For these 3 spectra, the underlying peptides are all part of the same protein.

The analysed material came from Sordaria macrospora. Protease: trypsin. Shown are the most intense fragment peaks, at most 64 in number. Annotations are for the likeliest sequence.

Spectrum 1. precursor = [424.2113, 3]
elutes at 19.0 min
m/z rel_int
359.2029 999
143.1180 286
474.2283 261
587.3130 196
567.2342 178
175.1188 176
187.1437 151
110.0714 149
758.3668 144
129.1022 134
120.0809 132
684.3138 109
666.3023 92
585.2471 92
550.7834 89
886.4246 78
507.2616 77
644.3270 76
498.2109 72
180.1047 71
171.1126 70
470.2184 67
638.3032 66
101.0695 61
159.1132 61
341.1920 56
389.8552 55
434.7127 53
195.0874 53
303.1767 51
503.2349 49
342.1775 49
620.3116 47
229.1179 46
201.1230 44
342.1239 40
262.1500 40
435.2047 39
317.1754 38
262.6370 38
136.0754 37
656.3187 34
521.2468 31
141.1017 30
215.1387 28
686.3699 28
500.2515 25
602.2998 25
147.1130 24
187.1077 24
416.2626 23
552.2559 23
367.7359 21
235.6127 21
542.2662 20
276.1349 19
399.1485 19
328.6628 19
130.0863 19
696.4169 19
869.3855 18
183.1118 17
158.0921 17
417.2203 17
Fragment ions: 110.0714 -> imm H, 158.0921 -> y1-NH3, 159.1132 -> int(VS-CO), 175.1188 -> y1, 180.1047 -> y3++, 187.1077 -> int(VS), 195.0874 -> b2, 201.1230 -> int(LD-CO), 229.1179 -> int(LD), 262.1500 -> y2, 341.1920 -> y3-H2O, 342.1239 -> b3, 342.1775 -> y3-NH3, 359.2029 -> y3, 399.1485 -> b4, 470.2184 -> a5, 474.2283 -> y4, 498.2109 -> b5, 521.2468 -> b6-CH4SO, 567.2342 -> b6-H2O, 585.2471 -> b6, 587.3130 -> y5, 620.3116 -> b7-CH4SO, 656.3187 -> a7, 666.3023 -> b7-H2O, 684.3138 -> b7
Peptide: GHM(+15.99)GVSVLDPSR, probability 0.99

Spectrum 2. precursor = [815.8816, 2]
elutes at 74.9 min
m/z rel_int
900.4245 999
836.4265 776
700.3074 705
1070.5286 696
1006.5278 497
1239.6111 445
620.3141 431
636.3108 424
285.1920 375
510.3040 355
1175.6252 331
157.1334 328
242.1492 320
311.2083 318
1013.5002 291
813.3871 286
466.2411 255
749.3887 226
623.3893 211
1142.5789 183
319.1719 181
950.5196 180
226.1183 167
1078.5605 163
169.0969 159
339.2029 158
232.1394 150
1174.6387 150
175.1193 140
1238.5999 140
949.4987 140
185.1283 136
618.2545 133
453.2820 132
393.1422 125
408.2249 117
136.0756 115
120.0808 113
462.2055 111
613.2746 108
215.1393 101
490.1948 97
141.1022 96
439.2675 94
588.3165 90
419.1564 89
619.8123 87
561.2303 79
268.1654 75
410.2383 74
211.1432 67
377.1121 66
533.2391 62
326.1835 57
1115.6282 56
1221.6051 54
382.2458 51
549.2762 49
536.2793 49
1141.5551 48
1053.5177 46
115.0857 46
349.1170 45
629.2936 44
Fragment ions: 120.0808 -> imm F, 141.1022 -> int(PA-CO), 157.1334 -> a2, 169.0969 -> int(PA), 175.1193 -> y1, 185.1283 -> b2, 226.1183 -> int(PAG), 232.1394 -> y2, 242.1492 -> b3, 319.1719 -> y3, 339.2029 -> int(PAGL), 377.1121 -> int(GC(+47.98)PA), 393.1422 -> b4, 419.1564 -> int(IGC(+47.98)P), 466.2411 -> y4, 490.1948 -> b5, 533.2391 -> a6, 549.2762 -> y5-CH4SO, 561.2303 -> b6, 613.2746 -> y5, 618.2545 -> b7, 619.8123 -> y12++, 636.3108 -> y6-CH4SO, 700.3074 -> y6, 749.3887 -> y7-CH4SO, 813.3871 -> y7, 836.4265 -> y8-CH4SO, 900.4245 -> y8, 1006.5278 -> y10-CH4SO, 1013.5002 -> y9, 1070.5286 -> y10, 1141.5551 -> y11
Peptide: AIGC(+47.98)PAGLSISM(+15.99)FSGR, probability 0.90

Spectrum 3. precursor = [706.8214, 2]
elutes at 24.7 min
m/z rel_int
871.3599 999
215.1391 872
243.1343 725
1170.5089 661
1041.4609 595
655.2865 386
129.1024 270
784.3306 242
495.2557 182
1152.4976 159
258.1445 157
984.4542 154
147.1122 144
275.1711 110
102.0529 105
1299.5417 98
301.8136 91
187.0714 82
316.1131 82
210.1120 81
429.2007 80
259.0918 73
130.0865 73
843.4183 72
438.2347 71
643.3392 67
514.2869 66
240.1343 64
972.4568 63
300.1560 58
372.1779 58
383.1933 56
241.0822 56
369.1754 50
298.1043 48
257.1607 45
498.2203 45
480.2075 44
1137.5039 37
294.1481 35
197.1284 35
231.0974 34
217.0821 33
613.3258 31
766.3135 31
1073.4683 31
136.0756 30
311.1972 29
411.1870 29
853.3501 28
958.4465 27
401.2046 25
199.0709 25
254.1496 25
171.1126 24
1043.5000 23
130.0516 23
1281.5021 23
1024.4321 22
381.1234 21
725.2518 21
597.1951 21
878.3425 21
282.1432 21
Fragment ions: 129.1024 -> y1-H2O, 130.0865 -> y1-NH3, 136.0756 -> imm Y, 147.1122 -> y1, 171.1126 -> int(GL), 187.0714 -> int(EG), 199.0709 -> int(SE-H2O), 215.1391 -> a2, 217.0821 -> int(SE), 231.0974 -> int(EE-CO), 241.0822 -> int(EE-H2O), 243.1343 -> b2, 257.1607 -> y2-H2O, 258.1445 -> y2-NH3, 259.0918 -> int(EE), 275.1711 -> y2, 282.1432 -> int(EGL-H2O), 298.1043 -> int(EEG-H2O), 300.1560 -> int(EGL), 316.1131 -> int(EEG), 372.1779 -> b3, 381.1234 -> int(C(+57.02)GY), 401.2046 -> a4, 411.1870 -> b4-H2O, 429.2007 -> b4, 438.2347 -> y3, 495.2557 -> y4, 655.2865 -> y5, 766.3135 -> y6-H2O, 784.3306 -> y6, 853.3501 -> y7-H2O, 871.3599 -> y7, 984.4542 -> y8, 1024.4321 -> y9-NH3, 1041.4609 -> y9, 1152.4976 -> y10-H2O, 1170.5089 -> y10, 1299.5417 -> y11
Peptide: LEEGLSEC(+57.02)GYQK, probability 0.99

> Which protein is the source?
alanine--glyoxylate transaminase (SMACR_02504, A0A8S8ZFM6).

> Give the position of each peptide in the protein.
AIGCPAGLSISMFSGR (261-276), GHMGVSVLDPSR (414-425), LEEGLSECGYQK (435-446).

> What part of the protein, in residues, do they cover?
9% coverage, from 40 of 447 residues.